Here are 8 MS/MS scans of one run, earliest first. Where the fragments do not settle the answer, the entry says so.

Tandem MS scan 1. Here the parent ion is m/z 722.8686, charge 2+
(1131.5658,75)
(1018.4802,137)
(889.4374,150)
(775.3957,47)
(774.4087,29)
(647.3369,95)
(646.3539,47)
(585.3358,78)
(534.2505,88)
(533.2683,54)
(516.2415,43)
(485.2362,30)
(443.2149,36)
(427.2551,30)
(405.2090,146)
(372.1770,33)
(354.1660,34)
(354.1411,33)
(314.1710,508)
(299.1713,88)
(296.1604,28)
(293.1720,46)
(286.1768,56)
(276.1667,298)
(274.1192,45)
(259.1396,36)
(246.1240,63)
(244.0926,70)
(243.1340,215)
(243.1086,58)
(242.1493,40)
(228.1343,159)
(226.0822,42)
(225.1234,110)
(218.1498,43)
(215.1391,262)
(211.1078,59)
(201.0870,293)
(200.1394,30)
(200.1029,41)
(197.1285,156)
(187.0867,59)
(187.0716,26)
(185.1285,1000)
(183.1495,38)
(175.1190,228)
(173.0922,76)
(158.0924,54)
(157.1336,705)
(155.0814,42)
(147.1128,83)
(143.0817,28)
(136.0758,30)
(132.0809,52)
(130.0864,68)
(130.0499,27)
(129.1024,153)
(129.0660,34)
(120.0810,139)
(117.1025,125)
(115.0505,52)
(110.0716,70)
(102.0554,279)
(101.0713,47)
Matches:
- IAELENQ(+0.98)LQETR (confidence 50%)
- IAELENQLQ(+0.98)ETR (confidence 30%)
- IAELEN(+0.98)QLQETR (confidence 15%)
Peak assignments for the leading candidate:
ion	m/z
y1	175.1190
y2	276.1667
y3	405.2090
y4	533.2683
y5	646.3539
y6	775.3957
y7	889.4374
y8	1018.4802
y9	1131.5658
b2	185.1285
b3	314.1710
b4	427.2551
y1-NH3	158.0924
y2-NH3	259.1396
y4-NH3	516.2415
b3-H2O	296.1604
a2	157.1336
a3	286.1768
internal AE-CO	173.0922
internal AE	201.0870
internal EL-CO	215.1391
internal EL-H2O	225.1234
internal EN-H2O	226.0822
internal LQ	242.1493
internal EL	243.1340
internal EN	244.0926
internal ELE-H2O	354.1660
internal ELE	372.1770
internal AELE	443.2149
internal NQ(+0.98)LQ	485.2362
Q immonium	101.0713
E immonium	102.0554

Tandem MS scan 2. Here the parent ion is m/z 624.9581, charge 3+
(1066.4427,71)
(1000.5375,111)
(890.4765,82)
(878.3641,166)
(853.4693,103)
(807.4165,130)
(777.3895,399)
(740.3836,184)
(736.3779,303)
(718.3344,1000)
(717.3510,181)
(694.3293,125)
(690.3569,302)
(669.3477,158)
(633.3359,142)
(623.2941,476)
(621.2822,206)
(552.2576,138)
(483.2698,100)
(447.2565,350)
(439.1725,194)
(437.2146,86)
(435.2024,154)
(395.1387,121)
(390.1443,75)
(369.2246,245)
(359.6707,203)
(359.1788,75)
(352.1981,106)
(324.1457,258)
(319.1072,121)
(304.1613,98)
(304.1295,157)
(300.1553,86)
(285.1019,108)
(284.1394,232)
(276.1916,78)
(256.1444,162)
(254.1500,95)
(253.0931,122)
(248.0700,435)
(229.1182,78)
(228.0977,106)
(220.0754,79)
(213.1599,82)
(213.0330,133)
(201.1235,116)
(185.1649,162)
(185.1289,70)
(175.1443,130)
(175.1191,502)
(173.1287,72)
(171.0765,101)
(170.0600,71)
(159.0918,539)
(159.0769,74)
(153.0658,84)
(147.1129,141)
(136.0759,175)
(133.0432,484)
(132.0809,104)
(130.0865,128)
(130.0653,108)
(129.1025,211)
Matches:
- WHDIAIASTC(+57.02)PWMQ(+0.98)R (confidence 99%)
Peak assignments:
ion	m/z
y1	175.1191
y2	304.1613
y3	435.2024
y4	621.2822
y5	718.3344
y5++	359.6707
y6	878.3641
y8	1066.4427
b2	324.1457
b3	439.1725
b4	552.2576
b5	623.2941
b6	736.3779
b7	807.4165
internal DIA	300.1553
internal HDIA	437.2146
C(cam) immonium	133.0432
W immonium	159.0918

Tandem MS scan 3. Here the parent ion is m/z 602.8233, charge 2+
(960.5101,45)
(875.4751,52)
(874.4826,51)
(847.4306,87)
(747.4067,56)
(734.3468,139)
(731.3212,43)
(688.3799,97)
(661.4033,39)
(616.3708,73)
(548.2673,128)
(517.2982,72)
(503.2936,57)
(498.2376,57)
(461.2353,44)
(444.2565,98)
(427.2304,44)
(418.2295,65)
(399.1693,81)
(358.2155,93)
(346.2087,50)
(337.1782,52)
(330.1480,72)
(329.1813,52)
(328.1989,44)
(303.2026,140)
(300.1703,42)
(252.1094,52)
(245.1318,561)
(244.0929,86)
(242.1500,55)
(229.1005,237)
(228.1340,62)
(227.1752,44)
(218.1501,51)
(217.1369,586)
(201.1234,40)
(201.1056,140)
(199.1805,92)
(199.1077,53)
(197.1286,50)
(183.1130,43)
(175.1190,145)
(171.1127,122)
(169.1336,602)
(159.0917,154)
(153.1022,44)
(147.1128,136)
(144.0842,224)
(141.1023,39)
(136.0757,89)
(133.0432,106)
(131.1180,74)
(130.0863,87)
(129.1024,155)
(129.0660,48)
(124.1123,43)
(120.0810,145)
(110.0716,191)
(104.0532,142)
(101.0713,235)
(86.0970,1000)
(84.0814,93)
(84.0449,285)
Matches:
- LMILWSDQAK (confidence 99%)
Peak assignments:
ion	m/z
y1	147.1128
y2	218.1501
y3	346.2087
y4	461.2353
y5	548.2673
y6	734.3468
y7	847.4306
y8	960.5101
b2	245.1318
b3	358.2155
y1-H2O	129.1024
y1-NH3	130.0863
y2-NH3	201.1234
y3-H2O	328.1989
y3-NH3	329.1813
a2	217.1369
internal IL-CO	199.1805
internal IL	227.1752
internal DQ	244.0929
internal LW	300.1703
Q-NH3 immonium	84.0449
K-NH3 immonium	84.0814
L/I immonium	86.0970
Q immonium	101.0713
M immonium	104.0532
W immonium	159.0917

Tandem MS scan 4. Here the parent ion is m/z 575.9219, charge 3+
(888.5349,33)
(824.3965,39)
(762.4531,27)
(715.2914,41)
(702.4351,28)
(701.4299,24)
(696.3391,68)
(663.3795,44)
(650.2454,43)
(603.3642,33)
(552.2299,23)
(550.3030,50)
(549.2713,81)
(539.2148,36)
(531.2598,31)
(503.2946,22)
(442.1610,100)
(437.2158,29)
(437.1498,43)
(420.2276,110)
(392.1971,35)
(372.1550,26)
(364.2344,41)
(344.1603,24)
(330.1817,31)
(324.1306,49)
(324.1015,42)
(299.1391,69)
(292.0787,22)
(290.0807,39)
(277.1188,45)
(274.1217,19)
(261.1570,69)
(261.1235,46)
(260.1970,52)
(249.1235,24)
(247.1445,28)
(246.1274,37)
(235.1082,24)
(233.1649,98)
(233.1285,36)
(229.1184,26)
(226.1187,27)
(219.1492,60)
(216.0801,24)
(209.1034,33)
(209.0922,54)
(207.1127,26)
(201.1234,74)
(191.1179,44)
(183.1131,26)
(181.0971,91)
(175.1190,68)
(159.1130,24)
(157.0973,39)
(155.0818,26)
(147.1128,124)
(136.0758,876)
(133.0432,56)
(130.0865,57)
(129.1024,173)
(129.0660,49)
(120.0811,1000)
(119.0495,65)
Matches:
- EPYYDYAGAFQ(+0.98)C(+57.02)LK (confidence 90%)
Peak assignments:
ion	m/z
y1	147.1128
y2	260.1970
y3	420.2276
y4	549.2713
y5	696.3391
y7	824.3965
y1-H2O	129.1024
y1-NH3	130.0865
y4-H2O	531.2598
b2-H2O	209.0922
b3-H2O	372.1550
b5-H2O	650.2454
internal AG	129.0660
internal YA-CO	207.1127
internal PY-CO	233.1285
internal YA	235.1082
internal C(+57.02)L-CO	246.1274
internal FQ(+0.98)-CO	249.1235
internal PY	261.1235
internal C(+57.02)L	274.1217
internal FQ(+0.98)	277.1188
internal Q(+0.98)C(+57.02)	290.0807
internal FQ(+0.98)C(+57.02)	437.1498
internal YYD	442.1610
internal PYYD	539.2148
F immonium	120.0811
C(cam) immonium	133.0432
Y immonium	136.0758

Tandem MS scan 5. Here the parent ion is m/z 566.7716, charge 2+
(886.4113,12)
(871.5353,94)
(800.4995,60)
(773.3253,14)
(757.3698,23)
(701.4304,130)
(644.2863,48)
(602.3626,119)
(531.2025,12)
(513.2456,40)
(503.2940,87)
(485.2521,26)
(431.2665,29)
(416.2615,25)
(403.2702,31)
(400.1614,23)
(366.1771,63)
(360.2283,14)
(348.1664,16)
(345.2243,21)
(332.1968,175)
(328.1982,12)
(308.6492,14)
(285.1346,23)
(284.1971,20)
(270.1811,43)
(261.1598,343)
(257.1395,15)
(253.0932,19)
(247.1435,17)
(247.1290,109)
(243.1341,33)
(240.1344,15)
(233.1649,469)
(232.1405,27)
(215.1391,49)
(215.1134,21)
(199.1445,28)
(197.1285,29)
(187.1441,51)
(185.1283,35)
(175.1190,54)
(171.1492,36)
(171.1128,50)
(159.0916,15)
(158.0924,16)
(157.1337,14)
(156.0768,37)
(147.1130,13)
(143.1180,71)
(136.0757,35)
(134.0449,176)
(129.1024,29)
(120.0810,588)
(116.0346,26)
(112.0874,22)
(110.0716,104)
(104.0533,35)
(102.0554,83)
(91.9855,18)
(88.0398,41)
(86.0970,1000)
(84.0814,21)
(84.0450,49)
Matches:
- IDHFMLELD (confidence 80%)
Peak assignments:
ion	m/z
y1	134.0449
y2	247.1290
b3	366.1771
b4	513.2456
b5	644.2863
b6	757.3698
b7	886.4113
y1-H2O	116.0346
b3-H2O	348.1664
a4	485.2521
internal LE-CO	215.1391
internal LE	243.1341
internal DH	253.0932
internal HF-CO	257.1395
internal HF	285.1346
internal DHF	400.1614
internal DHFM	531.2025
E-H2O immonium	84.0450
L/I immonium	86.0970
D immonium	88.0398
E immonium	102.0554
M immonium	104.0533
H immonium	110.0716
F immonium	120.0810

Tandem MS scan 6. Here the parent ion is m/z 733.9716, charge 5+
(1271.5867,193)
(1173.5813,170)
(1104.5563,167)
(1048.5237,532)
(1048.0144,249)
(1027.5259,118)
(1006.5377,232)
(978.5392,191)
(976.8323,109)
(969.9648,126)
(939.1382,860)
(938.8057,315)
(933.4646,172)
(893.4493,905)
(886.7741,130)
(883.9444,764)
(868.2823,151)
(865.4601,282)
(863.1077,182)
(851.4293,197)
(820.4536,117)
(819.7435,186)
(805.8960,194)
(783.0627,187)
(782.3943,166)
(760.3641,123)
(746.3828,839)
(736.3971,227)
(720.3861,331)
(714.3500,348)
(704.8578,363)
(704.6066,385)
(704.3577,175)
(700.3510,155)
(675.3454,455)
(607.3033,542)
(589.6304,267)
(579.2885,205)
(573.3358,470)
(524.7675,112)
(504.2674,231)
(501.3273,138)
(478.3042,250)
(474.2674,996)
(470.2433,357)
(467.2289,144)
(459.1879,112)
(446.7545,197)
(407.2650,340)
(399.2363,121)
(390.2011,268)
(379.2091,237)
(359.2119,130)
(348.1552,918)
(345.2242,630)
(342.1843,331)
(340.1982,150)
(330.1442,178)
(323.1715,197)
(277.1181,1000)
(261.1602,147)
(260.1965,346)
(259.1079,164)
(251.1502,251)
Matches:
- RLEFEAFLPMLQHIVNDPNKGTFDDYVEGLR as its M+2 isotope (confidence 80%)
Peak assignments:
ion	m/z
y3	345.2242
y4	474.2674
y5	573.3358
y6	736.3971
y7	851.4293
y11	1271.5867
y12++	700.3510
y12+++	467.2289
y14++	805.8960
y17++	969.9648
y23+++	886.7741
b3	399.2363
b5	675.3454
b6	746.3828
b7	893.4493
b8	1006.5377
b17++	1027.5259
b25+++	976.8323
a7	865.4601
a8	978.5392
internal FEA-H2O	330.1442
internal PNK	340.1982
internal LPM	342.1843
internal FEA	348.1552
internal LQH	379.2091
internal LEF	390.2011
internal PMLQ	470.2433
internal PMLQH	607.3033
internal PMLQHI	720.3861

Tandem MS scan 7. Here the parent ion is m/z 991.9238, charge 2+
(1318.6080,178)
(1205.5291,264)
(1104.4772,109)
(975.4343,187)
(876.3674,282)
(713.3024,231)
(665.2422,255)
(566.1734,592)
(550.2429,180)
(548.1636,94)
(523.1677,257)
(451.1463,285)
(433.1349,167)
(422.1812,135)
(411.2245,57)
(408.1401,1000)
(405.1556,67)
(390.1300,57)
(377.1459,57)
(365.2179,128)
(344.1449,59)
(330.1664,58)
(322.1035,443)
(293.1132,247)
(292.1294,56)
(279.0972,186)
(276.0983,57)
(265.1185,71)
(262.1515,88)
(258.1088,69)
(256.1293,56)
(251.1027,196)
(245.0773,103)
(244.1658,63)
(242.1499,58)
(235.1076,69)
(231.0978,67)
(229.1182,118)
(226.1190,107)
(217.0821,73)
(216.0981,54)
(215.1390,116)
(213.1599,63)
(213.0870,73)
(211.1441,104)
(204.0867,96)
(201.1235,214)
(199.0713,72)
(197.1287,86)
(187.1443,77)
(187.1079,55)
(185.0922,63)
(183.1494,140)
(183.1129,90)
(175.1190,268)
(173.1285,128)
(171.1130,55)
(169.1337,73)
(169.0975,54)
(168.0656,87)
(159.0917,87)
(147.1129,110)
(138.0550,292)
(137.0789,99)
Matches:
- (+43.01)-DYEDVITEVYYQC(+57.02)SR (confidence 80%)
Peak assignments:
ion	m/z
y1	175.1190
y2	262.1515
y3	422.1812
y4	550.2429
y5	713.3024
y6	876.3674
y7	975.4343
y8	1104.4772
y9	1205.5291
y10	1318.6080
b2	322.1035
b3	451.1463
b4	566.1734
b5	665.2422
y3-NH3	405.1556
b3-H2O	433.1349
b4-H2O	548.1636
internal IT-CO	187.1443
internal IT-H2O	197.1287
internal EV-CO	201.1235
internal TE-H2O	213.0870
internal VI	213.1599
internal IT	215.1390
internal ED-CO	217.0821
internal EV	229.1182
internal TE	231.0978
internal ED	245.0773
internal YE-CO	265.1185
internal YQ	292.1294
internal YE	293.1132
internal TEV	330.1664
internal EDV	344.1449
internal YED-H2O	390.1300
internal YED	408.1401

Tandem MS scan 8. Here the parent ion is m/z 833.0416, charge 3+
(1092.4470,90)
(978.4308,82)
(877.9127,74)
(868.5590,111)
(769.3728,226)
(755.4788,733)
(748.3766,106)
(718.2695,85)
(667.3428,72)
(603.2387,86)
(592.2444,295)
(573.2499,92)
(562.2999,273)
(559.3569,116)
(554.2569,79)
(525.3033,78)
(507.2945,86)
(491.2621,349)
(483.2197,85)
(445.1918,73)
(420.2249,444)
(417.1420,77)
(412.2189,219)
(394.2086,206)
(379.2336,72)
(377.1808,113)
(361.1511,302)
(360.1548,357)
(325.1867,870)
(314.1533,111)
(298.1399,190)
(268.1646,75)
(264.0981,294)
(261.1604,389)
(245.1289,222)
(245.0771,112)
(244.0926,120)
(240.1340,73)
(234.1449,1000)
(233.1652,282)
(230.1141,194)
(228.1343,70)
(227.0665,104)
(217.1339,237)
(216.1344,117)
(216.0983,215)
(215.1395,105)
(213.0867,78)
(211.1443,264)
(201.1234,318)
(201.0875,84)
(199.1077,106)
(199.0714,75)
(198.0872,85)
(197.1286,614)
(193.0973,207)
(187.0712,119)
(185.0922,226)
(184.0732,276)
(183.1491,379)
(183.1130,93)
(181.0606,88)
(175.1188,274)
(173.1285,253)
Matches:
- (+43.01)-GYPVQSIEDPFDQDDWAAWSK (confidence 40%)
Peak assignments:
ion	m/z
y2	234.1449
y3	420.2249
y4	491.2621
y5	562.2999
y6	748.3766
y8	978.4308
b2	264.0981
b3	361.1511
y2-H2O	216.1344
internal PVQ	325.1867
internal DPF	360.1548
internal PVQS	412.2189
internal DDW	417.1420
internal SIED	445.1918
internal PVQSI	525.3033
internal PFDQD	603.2387
internal PFDQDD	718.2695

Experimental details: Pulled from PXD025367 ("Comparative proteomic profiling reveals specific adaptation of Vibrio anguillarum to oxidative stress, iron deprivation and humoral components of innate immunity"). The study examines how the fish pathogen Vibrio anguillarum adapts its proteome to conditions mimicking vibriosis: growth phase, oxidative stress, iron limitation and exposure to salmon serum (complement). Cell pellets and secretomes were profiled by label-free proteomics. Recorded for this sample: organism: Vibrio anguillarum. Protease for the digest: trypsin. The peptide ions were fragmented by HCD; the mass spectrometer was Q Exactive.